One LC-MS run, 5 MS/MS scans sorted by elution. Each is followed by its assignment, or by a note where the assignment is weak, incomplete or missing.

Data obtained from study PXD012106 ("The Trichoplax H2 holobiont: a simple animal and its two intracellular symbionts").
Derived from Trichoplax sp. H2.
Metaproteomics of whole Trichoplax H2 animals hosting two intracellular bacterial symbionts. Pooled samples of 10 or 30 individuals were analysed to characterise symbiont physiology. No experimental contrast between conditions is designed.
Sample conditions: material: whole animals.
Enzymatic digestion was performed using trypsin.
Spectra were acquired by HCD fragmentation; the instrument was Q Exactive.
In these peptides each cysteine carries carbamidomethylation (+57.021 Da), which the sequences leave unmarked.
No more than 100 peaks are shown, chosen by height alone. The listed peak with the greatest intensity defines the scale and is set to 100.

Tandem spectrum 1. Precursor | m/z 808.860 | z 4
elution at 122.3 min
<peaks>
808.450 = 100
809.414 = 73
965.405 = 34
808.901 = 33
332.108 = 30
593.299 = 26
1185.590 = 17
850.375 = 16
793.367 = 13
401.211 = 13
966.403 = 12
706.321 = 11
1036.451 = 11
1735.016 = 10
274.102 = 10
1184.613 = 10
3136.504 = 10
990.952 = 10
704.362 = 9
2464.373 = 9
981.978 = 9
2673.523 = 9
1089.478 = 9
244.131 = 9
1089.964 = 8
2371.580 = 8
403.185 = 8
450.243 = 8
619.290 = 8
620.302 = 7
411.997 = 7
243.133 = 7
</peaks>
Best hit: LYKDSPPPPQGQNADAAGDGESADGSSDKDEL picked at isotope +1
Posterior probability: 75%
Could also be: LYKDSPPPPQGQN[Deamidated]ADAAGDGESADGSSDKDEL (10%)
Protein: Endoplasmic reticulum chaperone BIP (TRIADDRAFT_63625, B3RNC0) | Precursor neutral mass: 3231.411 Da (M+1 peak)
Marked peaks, taking the likeliest candidate:
243.13	y2-H2O
244.13	internal-KD
274.10	internal-GES
401.21	b7++
619.29	y5
704.36	b6
706.32	y6
793.37	y7
850.38	y8
965.41	y9
966.40	y9 isotope
1036.45	y10
1089.48	b22-H2O++
1089.96	b22-NH3++

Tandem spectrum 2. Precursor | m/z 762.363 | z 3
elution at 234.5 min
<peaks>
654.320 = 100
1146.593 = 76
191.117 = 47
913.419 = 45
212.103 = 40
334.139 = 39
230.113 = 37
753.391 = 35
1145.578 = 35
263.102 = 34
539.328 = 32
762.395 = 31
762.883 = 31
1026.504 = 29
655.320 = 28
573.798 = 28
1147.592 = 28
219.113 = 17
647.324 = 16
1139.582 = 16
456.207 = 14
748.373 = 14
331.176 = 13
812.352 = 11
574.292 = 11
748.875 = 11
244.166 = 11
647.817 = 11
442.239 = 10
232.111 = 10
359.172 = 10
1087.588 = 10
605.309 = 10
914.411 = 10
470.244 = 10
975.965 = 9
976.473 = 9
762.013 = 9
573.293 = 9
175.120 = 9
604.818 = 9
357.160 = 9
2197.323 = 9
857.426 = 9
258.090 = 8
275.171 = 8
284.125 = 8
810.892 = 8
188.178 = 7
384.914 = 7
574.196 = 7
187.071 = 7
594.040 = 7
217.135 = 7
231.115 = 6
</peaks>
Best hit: AFDPATGEPCVLICVPDGHTK picked at isotope +1
Posterior probability: 90%
Modified residues: only the fixed ones | Cleavages seen: 9 of 20 | Protein: Glutamyl-tRNA synthetase (TRIADDRAFT_54976, B3RQG2) | Precursor neutral mass: 2284.067 Da (M+1 peak)
Marked peaks:
191.12	a2
212.10	internal-ATG-H2O
219.11	b2
230.11	internal-ATG
231.12	internal-ATG isotope
284.13	internal-DPA
334.14	b3
357.16	internal-PCV
442.24	y4
456.21	internal-PATGE
470.24	internal-PCVL
654.32	y6
655.32	y6 isotope
748.37	y13++
748.88	y13++ isotope
753.39	y7
913.42	y8
975.97	y18++
976.47	y18++ isotope
1026.50	y9
1139.58	y10

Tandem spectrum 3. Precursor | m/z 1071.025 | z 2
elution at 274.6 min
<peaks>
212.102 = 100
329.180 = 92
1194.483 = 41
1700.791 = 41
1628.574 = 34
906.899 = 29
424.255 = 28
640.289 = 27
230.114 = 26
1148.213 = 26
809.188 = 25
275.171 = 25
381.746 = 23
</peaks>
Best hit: GTAVIN[Deamidated]GEFQEIQLSDYAGK
Posterior probability: 55%
Precursor neutral mass: 2140.035 Da
Marked peaks:
212.10	b3-H2O
230.11	b3
275.17	y3
329.18	b4
424.26	b5-H2O
640.29	y6

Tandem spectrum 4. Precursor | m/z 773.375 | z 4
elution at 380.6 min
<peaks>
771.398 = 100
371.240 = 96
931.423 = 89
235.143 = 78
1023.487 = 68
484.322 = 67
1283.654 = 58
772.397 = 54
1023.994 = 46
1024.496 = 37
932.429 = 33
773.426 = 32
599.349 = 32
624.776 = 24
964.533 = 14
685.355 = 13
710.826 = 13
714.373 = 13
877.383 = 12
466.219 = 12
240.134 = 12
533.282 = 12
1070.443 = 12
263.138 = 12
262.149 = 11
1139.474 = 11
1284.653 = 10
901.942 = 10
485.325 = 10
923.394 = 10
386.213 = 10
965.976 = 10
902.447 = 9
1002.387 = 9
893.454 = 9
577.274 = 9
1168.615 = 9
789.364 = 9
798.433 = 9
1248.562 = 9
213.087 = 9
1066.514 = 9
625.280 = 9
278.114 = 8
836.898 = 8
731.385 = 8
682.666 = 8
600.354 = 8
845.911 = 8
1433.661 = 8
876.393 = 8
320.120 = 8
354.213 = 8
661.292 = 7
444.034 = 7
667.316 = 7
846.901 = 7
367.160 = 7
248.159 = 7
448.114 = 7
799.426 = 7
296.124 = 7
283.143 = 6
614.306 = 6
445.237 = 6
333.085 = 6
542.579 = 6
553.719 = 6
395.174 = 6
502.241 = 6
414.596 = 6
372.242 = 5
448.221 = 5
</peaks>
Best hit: TQRFPTGTDDELAKELQDLCGDDIPVR picked at isotope +1
Posterior probability: 99%
Modified residues: only the fixed ones | Cleavages seen: 13 of 26 | Protein: Nucleoside phosphorylase domain-containing protein (TRIADDRAFT_31186, B3S8H0) | Precursor neutral mass: 3089.471 Da (M+1 peak)
Marked peaks:
213.09	b2-NH3
333.09	internal-CGD
354.21	y3-NH3
371.24	y3
372.24	y3 isotope
386.21	b3
448.11	internal-CGDD
466.22	y8++
484.32	y4
485.33	y4 isotope
533.28	b4
599.35	y5
600.35	y5 isotope
624.78	b11++
625.28	b11++ isotope
682.67	b18+++
714.37	y6
731.39	b6
771.40	y7
772.40	y7 isotope
836.90	b15-NH3++
901.94	b16++
902.45	b16++ isotope
931.42	y8
932.43	y8 isotope
965.98	b17++
1023.49	b18++
1023.99	b18++ isotope
1024.50	b18++ 2nd isotope

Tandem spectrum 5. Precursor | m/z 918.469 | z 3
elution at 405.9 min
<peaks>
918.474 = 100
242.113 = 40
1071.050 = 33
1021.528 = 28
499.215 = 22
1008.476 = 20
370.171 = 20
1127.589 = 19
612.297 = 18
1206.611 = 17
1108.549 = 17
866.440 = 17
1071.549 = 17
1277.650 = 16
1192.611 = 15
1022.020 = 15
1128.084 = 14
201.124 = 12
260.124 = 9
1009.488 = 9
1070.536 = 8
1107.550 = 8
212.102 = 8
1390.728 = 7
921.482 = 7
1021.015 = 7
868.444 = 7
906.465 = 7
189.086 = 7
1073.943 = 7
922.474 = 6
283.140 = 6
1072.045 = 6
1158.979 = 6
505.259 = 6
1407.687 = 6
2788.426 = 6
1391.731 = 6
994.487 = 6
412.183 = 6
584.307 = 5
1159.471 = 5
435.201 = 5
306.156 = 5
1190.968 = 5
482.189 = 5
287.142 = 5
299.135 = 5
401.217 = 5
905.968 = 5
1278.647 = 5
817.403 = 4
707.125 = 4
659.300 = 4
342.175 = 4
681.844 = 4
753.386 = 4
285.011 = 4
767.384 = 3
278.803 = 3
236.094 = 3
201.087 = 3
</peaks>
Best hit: SPNAEIVTEASYVLAVVSSGKVDEMR picked at isotope +2
Posterior probability: 99%
Modified residues: none | Cleavages seen: 13 of 25 | Protein: Importin subunit alpha (TRIADDRAFT_56212, B3RXH6) | Precursor neutral mass: 2752.385 Da (M+2 peak)
Marked peaks:
283.14	internal-PNA
299.14	b3
306.16	y2
342.18	a4
370.17	b4
412.18	internal-PNAE
435.20	y3
482.19	b5-NH3
499.22	b5
584.31	a6
612.30	b6
905.97	y17++
906.47	y17++ isotope
994.49	b10-H2O
1008.48	y9
1009.49	y9 isotope
1021.02	y19++
1107.55	y10
1108.55	y10 isotope
1206.61	y11
1277.65	y12
1278.65	y12 isotope
1390.73	y13
1391.73	y13 isotope